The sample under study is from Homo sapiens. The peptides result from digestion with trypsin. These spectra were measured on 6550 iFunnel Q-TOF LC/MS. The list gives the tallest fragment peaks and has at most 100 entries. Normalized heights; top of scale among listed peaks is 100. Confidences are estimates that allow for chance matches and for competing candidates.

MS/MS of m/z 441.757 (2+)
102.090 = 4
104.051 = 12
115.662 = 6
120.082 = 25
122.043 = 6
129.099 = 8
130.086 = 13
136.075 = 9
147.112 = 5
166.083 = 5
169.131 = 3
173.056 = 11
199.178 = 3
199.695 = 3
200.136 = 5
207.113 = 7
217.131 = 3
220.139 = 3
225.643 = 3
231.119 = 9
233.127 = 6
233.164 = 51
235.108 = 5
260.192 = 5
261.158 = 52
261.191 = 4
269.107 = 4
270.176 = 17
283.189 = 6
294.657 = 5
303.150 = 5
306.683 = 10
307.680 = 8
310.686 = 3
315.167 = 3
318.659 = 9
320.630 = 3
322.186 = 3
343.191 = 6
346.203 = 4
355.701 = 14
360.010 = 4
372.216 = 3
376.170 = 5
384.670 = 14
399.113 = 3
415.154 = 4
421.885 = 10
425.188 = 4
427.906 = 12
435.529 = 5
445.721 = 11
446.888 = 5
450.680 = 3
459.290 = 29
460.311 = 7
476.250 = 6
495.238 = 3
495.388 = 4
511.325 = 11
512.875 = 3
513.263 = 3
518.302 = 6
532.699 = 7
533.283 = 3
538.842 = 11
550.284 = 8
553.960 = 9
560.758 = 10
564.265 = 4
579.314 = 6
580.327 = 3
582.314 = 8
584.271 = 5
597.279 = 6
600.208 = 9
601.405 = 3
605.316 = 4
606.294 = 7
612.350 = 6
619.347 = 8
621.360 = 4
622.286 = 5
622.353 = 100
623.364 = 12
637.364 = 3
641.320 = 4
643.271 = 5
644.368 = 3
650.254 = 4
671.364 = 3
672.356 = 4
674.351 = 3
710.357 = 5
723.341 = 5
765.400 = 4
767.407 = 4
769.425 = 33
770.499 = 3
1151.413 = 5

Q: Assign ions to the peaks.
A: 147.11 y1; 346.20 y3; 459.29 y4; 622.35 y5; 769.43 y6; 261.16 b2; 130.09 y1-NH3; 233.16 a2; 476.25 internal YLQA; 120.08 F immonium; 136.08 Y immonium

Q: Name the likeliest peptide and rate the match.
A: IFYLQAK - 0.98

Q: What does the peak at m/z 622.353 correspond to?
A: Peak at m/z 622.353, assigned y5: the last 5 residues (YLQAK), charge 1+.

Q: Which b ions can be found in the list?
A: b2.

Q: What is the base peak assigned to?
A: That peak, m/z 622.353, is y5: the last 5 residues (YLQAK), charge 1+.

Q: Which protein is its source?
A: Urea transporter 1 (SLC14A1, Q13336), residues 375 to 381.